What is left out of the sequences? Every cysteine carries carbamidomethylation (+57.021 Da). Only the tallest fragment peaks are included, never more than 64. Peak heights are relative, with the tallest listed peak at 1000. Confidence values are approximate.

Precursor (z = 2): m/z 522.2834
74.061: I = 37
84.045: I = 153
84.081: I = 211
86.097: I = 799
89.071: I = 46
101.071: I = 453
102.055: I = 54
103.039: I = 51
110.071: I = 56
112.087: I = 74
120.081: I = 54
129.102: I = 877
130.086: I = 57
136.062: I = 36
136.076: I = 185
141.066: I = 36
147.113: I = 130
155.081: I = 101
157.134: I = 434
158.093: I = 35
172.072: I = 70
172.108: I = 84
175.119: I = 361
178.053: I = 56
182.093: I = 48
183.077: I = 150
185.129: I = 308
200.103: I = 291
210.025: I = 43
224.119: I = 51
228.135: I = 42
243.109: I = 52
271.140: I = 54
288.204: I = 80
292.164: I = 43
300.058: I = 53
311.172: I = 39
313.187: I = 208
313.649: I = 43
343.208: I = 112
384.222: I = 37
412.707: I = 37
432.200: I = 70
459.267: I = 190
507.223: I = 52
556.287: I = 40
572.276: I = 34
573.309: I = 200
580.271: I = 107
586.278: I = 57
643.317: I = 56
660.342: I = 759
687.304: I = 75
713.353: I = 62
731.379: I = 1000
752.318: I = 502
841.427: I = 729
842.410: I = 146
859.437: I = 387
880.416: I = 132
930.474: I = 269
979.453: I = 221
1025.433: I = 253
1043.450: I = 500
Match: IAQASNGNLR, probability 99%
Calculated monoisotopic mass: 1042.5520 Da; Mass error: +0.3 ppm; Share of listed intensity explained: 61%; Bonds covered: 8 of 9
Fragment annotation: 84.045 (imm(Q-17)), 86.097 (imm(L/I)), 101.071 (imm(Q)), 112.087 (imm(R-17)), 157.134 (a2), 158.093 (y1-17), 172.072 (int. NG), 172.108 (int. AQ-28), 175.119 (y1), 185.129 (b2), 200.103 (int. AQ), 228.135 (int. NL), 271.140 (int. AQA), 288.204 (y2), 313.187 (b3), 384.222 (b4), 459.267 (y4), 556.287 (y5-17), 573.309 (y5), 643.317 (y6-17), 660.342 (y6), 731.379 (y7), 841.427 (y8-18), 842.410 (y8-17), 859.437 (y8), 930.474 (y9)

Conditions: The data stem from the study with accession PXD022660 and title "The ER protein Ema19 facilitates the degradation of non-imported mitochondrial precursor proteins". Species listed for the study: Chlamydomonas reinhardtii and Saccharomyces cerevisiae. Experimental condition: material: cell lysate; medium: full medium with 2% glucose; extract: GFP-Trap co-immunoprecipitation, on-bead tryptic digest. The proteins were cleaved with trypsin. The experiment used Q Exactive HF as its mass spectrometer. Fragment peaks have been charge-reduced to 1+ wherever their charge could be determined.